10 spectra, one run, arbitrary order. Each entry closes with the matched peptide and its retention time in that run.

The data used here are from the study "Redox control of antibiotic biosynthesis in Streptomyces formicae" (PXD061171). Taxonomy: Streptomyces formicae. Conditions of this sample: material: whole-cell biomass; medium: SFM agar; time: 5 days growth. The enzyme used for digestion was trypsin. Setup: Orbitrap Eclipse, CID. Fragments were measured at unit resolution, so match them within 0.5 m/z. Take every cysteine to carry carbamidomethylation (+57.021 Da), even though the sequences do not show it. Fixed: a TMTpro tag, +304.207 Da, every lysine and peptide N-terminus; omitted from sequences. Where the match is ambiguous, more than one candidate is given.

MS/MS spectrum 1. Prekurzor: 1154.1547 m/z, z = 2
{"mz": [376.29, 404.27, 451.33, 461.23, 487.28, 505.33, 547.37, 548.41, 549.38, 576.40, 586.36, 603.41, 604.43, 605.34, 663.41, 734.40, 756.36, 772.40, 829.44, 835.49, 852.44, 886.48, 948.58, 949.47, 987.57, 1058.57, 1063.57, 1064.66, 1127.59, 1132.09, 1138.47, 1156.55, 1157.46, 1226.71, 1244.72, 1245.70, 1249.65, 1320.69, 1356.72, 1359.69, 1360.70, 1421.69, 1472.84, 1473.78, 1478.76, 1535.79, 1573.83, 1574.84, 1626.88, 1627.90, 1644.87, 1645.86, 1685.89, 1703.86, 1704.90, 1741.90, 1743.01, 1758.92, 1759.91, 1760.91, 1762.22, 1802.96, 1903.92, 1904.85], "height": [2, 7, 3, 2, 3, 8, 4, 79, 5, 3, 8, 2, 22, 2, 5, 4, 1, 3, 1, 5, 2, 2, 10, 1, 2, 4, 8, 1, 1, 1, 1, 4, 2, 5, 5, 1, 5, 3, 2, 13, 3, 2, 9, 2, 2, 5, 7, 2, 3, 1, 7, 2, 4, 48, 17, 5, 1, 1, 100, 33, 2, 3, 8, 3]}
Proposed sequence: VTVPAGGTASVDLTADPK - firm
Assignments: 376.29 (a1) | 404.27 (b1) | 451.33 (y1) | 487.28 (b2-H2O) | 505.33 (b2) | 548.41 (y2) | 549.38 (y2 13C) | 576.40 (a3) | 586.36 (b3-H2O) | 604.43 (b3) | 605.34 (b3 13C) | 663.41 (y3) | 734.40 (y4) | 772.40 (b5) | 835.49 (y5) | 886.48 (b7) | 948.58 (y6) | 949.47 (y6 13C) | 987.57 (b8) | 1058.57 (b9) | 1063.57 (y7) | 1064.66 (y7 13C) | 1127.59 (b10-H2O) | 1226.71 (b11-H2O) | 1244.72 (b11) | 1245.70 (b11 13C) | 1249.65 (y9) | 1320.69 (y10) | 1359.69 (b12) | 1360.70 (b12 13C) | 1472.84 (b13) | 1473.78 (b13 13C) | 1478.76 (y12) | 1535.79 (y13) | 1573.83 (b14) | 1574.84 (b14 13C) | 1626.88 (b15-H2O) | 1644.87 (b15) | 1645.86 (b15 13C) | 1685.89 (y15-H2O) | 1703.86 (y15) | 1704.90 (y15 13C) | 1741.90 (b16-H2O) | 1743.01 (b16-H2O 13C) | 1759.91 (b16) | 1760.91 (b16 13C) | 1802.96 (y16) | 1903.92 (y17) | 1904.85 (y17 13C)
RT: 70.2 min

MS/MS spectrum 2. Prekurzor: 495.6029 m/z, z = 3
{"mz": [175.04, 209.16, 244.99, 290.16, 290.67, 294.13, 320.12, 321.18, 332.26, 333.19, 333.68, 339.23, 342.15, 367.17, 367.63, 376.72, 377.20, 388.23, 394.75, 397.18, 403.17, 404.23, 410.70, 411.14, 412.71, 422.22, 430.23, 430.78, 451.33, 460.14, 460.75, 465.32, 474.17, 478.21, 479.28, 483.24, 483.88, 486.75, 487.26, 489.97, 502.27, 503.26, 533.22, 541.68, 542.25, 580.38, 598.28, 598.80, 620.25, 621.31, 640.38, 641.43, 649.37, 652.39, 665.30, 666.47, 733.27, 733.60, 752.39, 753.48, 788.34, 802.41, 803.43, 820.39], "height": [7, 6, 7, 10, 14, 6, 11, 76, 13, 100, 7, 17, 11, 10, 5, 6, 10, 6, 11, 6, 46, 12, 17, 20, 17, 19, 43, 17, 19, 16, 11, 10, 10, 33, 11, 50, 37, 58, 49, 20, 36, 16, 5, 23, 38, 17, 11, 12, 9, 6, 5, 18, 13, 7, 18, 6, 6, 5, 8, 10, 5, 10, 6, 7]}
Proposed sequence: AEDLSYVIDR - firm
Assignments: 175.04 (y1) | 290.16 (y2) | 333.19 (y5²⁺) | 377.20 (y6²⁺) | 403.17 (y3) | 404.23 (y3 13C) | 411.14 (b5²⁺) | 483.24 (b6-H2O²⁺) | 487.26 (b2-H2O) | 502.27 (y4) | 503.26 (y4 13C) | 542.25 (b7²⁺) | 598.28 (b8²⁺) | 620.25 (b3) | 665.30 (y5) | 666.47 (y5 13C) | 733.27 (b4) | 752.39 (y6) | 802.41 (b5-H2O) | 803.43 (b5-H2O 13C) | 820.39 (b5)
RT: 69.7 min

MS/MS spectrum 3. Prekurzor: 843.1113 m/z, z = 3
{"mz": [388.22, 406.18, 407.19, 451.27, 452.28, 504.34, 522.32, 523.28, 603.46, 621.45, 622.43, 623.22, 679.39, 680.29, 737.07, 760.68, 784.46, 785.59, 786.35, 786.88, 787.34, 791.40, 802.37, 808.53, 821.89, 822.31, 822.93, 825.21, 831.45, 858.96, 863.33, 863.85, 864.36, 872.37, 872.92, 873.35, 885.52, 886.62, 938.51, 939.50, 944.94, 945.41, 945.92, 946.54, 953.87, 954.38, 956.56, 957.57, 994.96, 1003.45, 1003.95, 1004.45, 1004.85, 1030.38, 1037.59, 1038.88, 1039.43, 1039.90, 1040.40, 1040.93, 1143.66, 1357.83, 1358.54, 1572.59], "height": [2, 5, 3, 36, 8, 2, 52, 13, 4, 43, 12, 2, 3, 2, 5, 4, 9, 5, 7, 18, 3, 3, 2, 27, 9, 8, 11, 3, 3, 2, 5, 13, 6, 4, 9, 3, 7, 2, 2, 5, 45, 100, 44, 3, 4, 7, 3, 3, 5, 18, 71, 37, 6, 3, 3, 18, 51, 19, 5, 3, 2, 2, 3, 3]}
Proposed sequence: TPDGYTGFDVDVATYVAK - firm
Assignments: 406.18 (b1) | 451.27 (y1) | 452.28 (y1 13C) | 504.34 (y2-H2O) | 522.32 (y2) | 523.28 (y2 13C) | 603.46 (y3-H2O) | 621.45 (y3) | 622.43 (y3 13C) | 679.39 (b10²⁺) | 737.07 (b11²⁺) | 784.46 (y4) | 785.59 (y4 13C) | 786.88 (b12²⁺) | 821.89 (b13²⁺) | 863.85 (b14-H2O²⁺ or b14-NH3²⁺) | 872.92 (b14²⁺) | 885.52 (y5) | 886.62 (y5 13C) | 938.51 (y6-H2O) | 945.41 (b15-H2O²⁺) | 953.87 (b15²⁺) | 956.56 (y6) | 1003.95 (b16²⁺) | 1004.45 (y16-H2O²⁺ or y16-NH3²⁺) | 1037.59 (y7-H2O) | 1039.43 (b17²⁺) | 1143.66 (b8)
RT: 86.4 min

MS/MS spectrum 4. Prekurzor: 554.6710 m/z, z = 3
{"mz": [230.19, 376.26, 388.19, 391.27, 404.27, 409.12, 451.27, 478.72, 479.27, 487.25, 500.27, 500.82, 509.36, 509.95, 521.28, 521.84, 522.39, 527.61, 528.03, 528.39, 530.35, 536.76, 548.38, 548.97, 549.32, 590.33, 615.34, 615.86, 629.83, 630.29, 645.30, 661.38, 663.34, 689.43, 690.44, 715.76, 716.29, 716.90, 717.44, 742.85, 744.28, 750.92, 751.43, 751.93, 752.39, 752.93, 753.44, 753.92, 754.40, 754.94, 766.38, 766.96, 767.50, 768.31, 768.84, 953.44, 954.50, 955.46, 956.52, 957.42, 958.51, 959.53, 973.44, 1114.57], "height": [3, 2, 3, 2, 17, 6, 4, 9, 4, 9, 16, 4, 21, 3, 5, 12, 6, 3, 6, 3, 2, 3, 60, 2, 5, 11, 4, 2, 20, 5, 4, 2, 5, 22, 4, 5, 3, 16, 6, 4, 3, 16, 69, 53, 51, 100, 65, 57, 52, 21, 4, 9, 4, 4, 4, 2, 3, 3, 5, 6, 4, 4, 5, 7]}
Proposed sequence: VWVPGRDPK - firm
Assignments: 376.26 (a1) | 404.27 (b1) | 451.27 (y1) | 478.72 (y6-NH3²⁺ or y6-H2O²⁺) | 487.25 (y6²⁺) | 500.27 (b6²⁺) | 530.35 (y2-H2O) | 536.76 (y7²⁺) | 548.38 (y2) | 590.33 (b2) | 629.83 (y8²⁺) | 661.38 (a3) | 663.34 (y3) | 689.43 (b3) | 690.44 (b3 13C) | 956.52 (y6-NH3) | 1114.57 (b7)
RT: 62.2 min

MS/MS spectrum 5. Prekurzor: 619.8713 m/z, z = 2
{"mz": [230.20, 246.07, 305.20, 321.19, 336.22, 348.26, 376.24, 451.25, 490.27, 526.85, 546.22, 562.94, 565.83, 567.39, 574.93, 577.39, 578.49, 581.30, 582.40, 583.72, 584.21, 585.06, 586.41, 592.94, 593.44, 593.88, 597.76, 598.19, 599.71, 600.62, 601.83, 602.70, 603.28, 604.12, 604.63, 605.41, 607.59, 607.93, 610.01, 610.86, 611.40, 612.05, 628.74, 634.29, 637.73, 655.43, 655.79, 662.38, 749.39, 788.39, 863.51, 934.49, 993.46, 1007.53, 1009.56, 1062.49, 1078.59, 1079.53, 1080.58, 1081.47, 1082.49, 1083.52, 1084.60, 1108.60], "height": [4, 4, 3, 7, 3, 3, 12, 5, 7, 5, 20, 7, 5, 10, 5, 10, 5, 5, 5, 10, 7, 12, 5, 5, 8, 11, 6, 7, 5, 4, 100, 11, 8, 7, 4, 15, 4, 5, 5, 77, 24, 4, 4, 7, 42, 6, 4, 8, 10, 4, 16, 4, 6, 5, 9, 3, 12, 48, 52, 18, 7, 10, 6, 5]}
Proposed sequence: ANSGPGK - firm
Assignments: 348.26 (a1) | 376.24 (b1) | 451.25 (y1) | 490.27 (b2) | 577.39 (b3) | 578.49 (b3 13C) | 605.41 (y3) | 610.86 (precursor-H2O²⁺) | 634.29 (b4) | 662.38 (y4) | 749.39 (y5) | 788.39 (b6) | 863.51 (y6)
RT: 36.5 min

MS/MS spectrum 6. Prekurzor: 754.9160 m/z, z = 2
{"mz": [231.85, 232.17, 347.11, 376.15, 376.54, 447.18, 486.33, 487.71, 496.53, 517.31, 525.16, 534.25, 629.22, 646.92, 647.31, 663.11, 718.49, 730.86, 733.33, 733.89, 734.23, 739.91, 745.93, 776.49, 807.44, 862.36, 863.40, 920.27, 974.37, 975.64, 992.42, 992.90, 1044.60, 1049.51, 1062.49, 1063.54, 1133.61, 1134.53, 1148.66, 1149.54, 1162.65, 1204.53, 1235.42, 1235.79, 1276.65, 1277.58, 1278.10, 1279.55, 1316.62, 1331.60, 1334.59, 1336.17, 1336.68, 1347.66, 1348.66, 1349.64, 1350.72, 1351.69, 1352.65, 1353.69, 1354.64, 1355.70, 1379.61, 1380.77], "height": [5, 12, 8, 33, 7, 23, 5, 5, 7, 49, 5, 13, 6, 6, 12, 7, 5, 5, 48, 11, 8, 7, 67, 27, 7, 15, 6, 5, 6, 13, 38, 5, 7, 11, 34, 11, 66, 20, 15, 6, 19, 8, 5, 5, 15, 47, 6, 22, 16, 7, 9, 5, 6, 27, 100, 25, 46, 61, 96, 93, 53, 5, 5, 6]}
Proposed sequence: AASLESEGVSVR - firm
Assignments: 376.15 (b1) | 447.18 (b2) | 517.31 (y5) | 534.25 (b3) | 647.31 (b4) | 733.33 (y7) | 745.93 (precursor-H2O²⁺) | 776.49 (b5) | 862.36 (y8) | 974.37 (b7-H2O) | 975.64 (y9) | 992.42 (b7) | 1044.60 (y10-H2O) | 1049.51 (b8) | 1062.49 (y10) | 1063.54 (y10 13C) | 1133.61 (y11) | 1134.53 (y11 13C) | 1148.66 (b9) | 1149.54 (b9 13C) | 1235.42 (b10) | 1316.62 (b11-H2O) | 1334.59 (b11)
RT: 54.0 min

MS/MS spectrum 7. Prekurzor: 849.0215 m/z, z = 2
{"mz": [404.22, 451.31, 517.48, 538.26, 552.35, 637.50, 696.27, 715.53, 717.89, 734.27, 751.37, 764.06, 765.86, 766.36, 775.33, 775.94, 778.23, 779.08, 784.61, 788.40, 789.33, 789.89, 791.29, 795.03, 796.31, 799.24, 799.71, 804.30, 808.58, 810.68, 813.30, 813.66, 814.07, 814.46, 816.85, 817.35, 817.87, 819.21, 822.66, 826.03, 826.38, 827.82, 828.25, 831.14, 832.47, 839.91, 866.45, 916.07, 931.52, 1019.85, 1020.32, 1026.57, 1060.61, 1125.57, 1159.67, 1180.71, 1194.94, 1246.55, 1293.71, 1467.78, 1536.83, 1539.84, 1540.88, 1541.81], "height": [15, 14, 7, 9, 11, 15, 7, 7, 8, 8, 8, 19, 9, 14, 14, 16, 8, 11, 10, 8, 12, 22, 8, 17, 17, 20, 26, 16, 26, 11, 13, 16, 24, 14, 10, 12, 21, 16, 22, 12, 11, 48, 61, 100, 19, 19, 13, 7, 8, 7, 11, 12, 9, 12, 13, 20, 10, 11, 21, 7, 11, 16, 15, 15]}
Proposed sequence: VISLDVEVSK - firm
Assignments: 404.22 (b1) | 451.31 (y1) | 517.48 (b2) | 538.26 (y2) | 637.50 (y3) | 766.36 (y4) | 832.47 (b5) | 839.91 (precursor-H2O²⁺) | 931.52 (b6) | 1060.61 (b7) | 1159.67 (b8) | 1180.71 (y8) | 1246.55 (b9) | 1293.71 (y9)
RT: 81.8 min

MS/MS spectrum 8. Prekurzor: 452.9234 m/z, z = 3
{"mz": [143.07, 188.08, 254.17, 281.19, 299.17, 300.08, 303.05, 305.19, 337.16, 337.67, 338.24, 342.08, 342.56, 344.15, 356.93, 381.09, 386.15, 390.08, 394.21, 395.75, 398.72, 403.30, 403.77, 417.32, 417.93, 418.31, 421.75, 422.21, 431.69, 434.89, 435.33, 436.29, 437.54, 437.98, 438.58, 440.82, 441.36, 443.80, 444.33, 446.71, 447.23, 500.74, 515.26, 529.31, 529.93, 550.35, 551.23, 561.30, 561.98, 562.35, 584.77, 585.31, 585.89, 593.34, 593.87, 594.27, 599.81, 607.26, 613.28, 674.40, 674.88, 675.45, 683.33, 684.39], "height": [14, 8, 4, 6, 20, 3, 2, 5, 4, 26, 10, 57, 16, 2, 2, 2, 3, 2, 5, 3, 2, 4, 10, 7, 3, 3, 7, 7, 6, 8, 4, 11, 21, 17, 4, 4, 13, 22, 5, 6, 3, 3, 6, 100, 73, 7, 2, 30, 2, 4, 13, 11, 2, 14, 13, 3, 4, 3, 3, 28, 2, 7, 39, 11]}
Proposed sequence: GAQIPAPDQR - firm
Assignments: 303.05 (y2) | 342.08 (y6²⁺) | 398.72 (y7²⁺) | 515.26 (y4) | 561.30 (b3) | 674.40 (b4) | 683.33 (y6) | 684.39 (y6 13C)
RT: 46.0 min

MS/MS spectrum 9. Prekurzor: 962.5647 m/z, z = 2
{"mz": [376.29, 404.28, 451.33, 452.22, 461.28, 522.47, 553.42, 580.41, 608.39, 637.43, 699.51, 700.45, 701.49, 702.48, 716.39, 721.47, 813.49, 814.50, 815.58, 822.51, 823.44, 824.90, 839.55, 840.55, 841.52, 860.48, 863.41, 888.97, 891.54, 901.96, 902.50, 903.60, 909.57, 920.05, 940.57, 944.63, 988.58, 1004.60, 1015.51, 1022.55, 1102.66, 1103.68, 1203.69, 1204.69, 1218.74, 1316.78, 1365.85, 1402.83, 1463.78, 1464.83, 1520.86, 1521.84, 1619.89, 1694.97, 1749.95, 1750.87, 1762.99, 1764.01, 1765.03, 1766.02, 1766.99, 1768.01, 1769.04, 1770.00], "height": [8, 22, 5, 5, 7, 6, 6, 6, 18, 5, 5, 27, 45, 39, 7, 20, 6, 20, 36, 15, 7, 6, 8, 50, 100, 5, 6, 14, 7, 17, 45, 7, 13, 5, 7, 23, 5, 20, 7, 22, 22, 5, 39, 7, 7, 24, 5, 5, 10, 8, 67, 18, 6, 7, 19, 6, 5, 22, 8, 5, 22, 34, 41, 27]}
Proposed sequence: VGFLTSLPVFVVADR - firm
Assignments: 376.29 (a1) | 404.28 (b1) | 461.28 (b2) | 580.41 (a3) | 608.39 (b3) | 721.47 (b4) | 822.51 (b5) | 823.44 (b5 13C) | 891.54 (b6-H2O) | 902.50 (y8) | 903.60 (y8 13C) | 909.57 (b6) | 1004.60 (b7-H2O) | 1015.51 (y9) | 1022.55 (b7) | 1102.66 (y10) | 1103.68 (y10 13C) | 1203.69 (y11) | 1204.69 (y11 13C) | 1218.74 (b9) | 1316.78 (y12) | 1365.85 (b10) | 1463.78 (y13) | 1520.86 (y14) | 1521.84 (y14 13C) | 1749.95 (b14) | 1750.87 (b14 13C)
RT: 107.5 min

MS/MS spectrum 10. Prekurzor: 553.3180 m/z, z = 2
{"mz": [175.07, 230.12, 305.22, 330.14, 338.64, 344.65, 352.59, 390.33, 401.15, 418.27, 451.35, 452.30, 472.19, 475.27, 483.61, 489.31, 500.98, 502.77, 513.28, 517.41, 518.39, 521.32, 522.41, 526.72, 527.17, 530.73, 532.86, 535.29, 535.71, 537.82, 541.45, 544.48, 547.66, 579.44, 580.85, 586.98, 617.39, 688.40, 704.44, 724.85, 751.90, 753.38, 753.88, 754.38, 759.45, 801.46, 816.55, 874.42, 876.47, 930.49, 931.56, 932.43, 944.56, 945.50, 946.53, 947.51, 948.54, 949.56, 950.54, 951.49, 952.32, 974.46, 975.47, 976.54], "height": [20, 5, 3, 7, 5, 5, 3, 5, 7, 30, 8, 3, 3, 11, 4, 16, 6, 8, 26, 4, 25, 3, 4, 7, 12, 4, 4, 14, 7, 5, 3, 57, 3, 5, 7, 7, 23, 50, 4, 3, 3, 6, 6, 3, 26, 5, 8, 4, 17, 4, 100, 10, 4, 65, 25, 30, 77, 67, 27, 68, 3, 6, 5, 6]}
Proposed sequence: LAQAAGDR - firm
Assignments: 175.07 (y1) | 330.14 (y3-NH3) | 344.65 (y7²⁺) | 390.33 (a1) | 401.15 (y4-NH3) | 418.27 (y4 or b1) | 472.19 (y5-NH3) | 489.31 (y5 or b2) | 544.48 (precursor-H2O²⁺) | 617.39 (b3 or y6) | 688.40 (y7) | 759.45 (b5) | 816.55 (b6) | 931.56 (b7) | 932.43 (b7 13C)
RT: 43.3 min